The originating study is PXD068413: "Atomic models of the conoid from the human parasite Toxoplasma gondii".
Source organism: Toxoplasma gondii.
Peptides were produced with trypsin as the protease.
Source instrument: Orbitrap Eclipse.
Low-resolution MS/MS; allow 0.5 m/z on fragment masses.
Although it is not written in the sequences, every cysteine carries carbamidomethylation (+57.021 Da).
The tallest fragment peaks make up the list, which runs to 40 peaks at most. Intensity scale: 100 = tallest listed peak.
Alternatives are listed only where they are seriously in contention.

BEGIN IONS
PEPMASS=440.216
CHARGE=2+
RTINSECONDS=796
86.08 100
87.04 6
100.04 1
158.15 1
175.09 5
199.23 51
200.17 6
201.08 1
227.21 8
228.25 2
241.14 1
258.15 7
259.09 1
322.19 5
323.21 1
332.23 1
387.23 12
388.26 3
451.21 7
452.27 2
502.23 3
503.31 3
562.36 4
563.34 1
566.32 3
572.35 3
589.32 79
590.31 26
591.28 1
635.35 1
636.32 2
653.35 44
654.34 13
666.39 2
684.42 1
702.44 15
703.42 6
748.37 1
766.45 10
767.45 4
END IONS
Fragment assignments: y1 (175.09), y2 (322.19), y3 (451.21), y4 (566.32), y5 (653.35), y6 (766.45), b2 (227.21), a2 (199.23), y3 isotope (452.27), y5 isotope (654.34), y6 isotope (767.45)
Candidates:
1. IISDEM(+15.99)R - 99%
Formula: C35H62N10O14S; Calculated monoisotopic mass: 878.4168 Da; Matched intensity: 34%; Bond coverage: 6 of 6; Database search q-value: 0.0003; Source protein: 2-oxoglutarate/malate translocase OMT (OMT, A0A125YNC4); Position in protein: 107-113; Species: Toxoplasma gondii